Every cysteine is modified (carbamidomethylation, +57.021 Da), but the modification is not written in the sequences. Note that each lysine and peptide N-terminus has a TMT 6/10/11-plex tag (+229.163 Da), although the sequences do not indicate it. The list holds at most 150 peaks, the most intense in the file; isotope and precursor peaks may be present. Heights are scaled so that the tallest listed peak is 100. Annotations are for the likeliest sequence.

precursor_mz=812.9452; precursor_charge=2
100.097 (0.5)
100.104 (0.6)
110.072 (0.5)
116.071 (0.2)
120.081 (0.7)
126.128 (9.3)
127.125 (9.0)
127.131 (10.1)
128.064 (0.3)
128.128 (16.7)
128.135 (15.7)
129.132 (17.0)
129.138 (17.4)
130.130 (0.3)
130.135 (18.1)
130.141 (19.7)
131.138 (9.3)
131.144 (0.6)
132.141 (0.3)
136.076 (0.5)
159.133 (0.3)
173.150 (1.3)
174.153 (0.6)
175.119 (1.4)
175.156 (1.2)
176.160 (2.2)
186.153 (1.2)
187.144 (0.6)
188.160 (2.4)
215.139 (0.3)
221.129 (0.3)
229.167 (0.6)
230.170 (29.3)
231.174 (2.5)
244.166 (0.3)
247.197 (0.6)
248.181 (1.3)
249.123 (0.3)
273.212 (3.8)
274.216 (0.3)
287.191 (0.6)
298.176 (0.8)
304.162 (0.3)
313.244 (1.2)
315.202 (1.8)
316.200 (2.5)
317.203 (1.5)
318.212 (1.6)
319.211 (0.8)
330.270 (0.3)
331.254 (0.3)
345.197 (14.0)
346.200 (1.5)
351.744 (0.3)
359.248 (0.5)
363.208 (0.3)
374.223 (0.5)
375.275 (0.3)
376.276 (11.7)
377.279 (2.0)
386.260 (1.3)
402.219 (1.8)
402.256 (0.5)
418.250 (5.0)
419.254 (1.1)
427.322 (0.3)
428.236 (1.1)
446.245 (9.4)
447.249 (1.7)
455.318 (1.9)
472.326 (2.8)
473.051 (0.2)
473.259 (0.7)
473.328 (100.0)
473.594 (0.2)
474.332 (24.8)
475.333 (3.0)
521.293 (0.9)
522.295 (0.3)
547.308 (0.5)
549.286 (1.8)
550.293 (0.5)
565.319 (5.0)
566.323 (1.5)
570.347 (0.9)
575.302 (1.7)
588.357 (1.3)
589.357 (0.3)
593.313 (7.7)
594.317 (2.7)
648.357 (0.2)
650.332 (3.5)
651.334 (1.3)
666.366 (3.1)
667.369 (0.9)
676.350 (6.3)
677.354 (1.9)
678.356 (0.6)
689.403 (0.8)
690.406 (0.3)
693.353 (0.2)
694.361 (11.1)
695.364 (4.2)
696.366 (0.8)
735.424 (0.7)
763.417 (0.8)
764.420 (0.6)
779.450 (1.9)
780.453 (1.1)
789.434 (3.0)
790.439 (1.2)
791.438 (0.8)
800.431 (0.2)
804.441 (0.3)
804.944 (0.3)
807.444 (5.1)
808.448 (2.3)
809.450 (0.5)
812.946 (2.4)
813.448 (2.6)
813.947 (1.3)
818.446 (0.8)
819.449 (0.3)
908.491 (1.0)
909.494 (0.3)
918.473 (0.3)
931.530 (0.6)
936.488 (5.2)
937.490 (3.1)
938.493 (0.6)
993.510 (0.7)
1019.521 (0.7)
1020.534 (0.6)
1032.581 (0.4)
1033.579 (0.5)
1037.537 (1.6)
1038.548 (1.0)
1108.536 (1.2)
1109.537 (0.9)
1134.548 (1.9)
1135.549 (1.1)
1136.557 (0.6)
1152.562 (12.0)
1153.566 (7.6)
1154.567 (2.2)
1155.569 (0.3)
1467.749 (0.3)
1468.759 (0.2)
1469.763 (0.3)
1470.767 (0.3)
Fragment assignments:
376.276 y1 +K
473.328 y2 +P
588.357 y3 +D
689.403 y4 +T
818.446 y5 +E
931.530 y6 +I
1032.581 y7 +T
345.197 b1 +D
446.245 b2 +T
593.313 b3 +F
694.361 b4 +T
807.444 b5 +I
936.488 b6 +E
1037.537 b7 +T
1152.562 b8 +D
359.248 y1-NH3
455.318 y2-H2O
570.347 y3-H2O
800.431 y5-H2O
428.236 b2-H2O
575.302 b3-H2O
676.350 b4-H2O
789.434 b5-H2O
918.473 b6-H2O
1019.521 b7-H2O
1134.548 b8-H2O
418.250 a2
565.319 a3
666.366 a4
779.450 a5
908.491 a6
812.946 precursor(2+)
187.144 TI-CO internal
215.139 TI internal
221.129 TF-CO internal
249.123 TF internal
120.081 immonium F
230.170 tag ion
126.128 reporter
127.125 reporter
127.131 reporter
128.128 reporter
128.135 reporter
129.132 reporter
129.138 reporter
130.130 reporter
130.135 reporter
130.141 reporter
131.138 reporter
131.144 reporter
132.141 reporter iso1
231.174 tag ion iso1
346.200 b1 iso1
377.279 y1 iso1
419.254 a2 iso1
447.249 b2 iso1
474.332 y2 iso1
475.333 y2 iso2
566.323 a3 iso1
589.357 y3 iso1
594.317 b3 iso1
667.369 a4 iso1
677.354 b4-H2O iso1
678.356 b4-H2O iso2
690.406 y4 iso1
695.364 b4 iso1
696.366 b4 iso2
780.453 a5 iso1
790.439 b5-H2O iso1
791.438 b5-H2O iso2
808.448 b5 iso1
809.450 b5 iso2
813.448 precursor(2+) iso1
813.947 precursor(2+) iso2
819.449 y5 iso1
909.494 a6 iso1
937.490 b6 iso1
938.493 b6 iso2
1020.534 b7-H2O iso1
1033.579 y7 iso1
1038.548 b7 iso1
1135.549 b8-H2O iso1
1136.557 b8-H2O iso2
1153.566 b8 iso1
1154.567 b8 iso2
1155.569 b8 iso3
Match: DTFTIETDPK
Reliability: 99%
Modified residues: only the fixed ones
Elemental formula: C67[13C]8H119N13[15N]2O24
Theoretical neutral mass: 1623.8761 Da
Share of listed intensity explained: 89%
Backbone bonds with an ion: 9 of 9
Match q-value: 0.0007
Protein match: Cadherin-5 (Cdh5, P55284)
Position in protein: 302-311
Taxon: Mus musculus
Precursor neutral mass: 1623.876 Da

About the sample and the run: The material is from Mus musculus. The sample: strain: C57BL/6 background; material: tibialis anterior muscle; health: mixed: healthy and Duchenne muscular dystrophy models; time: 16 weeks of age; multiplexed genotypes: wild type, mdx, mdx52 (3 mice each); fraction: IEF fraction 16. Protein cleavage by trypsin. The fragmentation method was HCD, and the measurements were made on Q Exactive.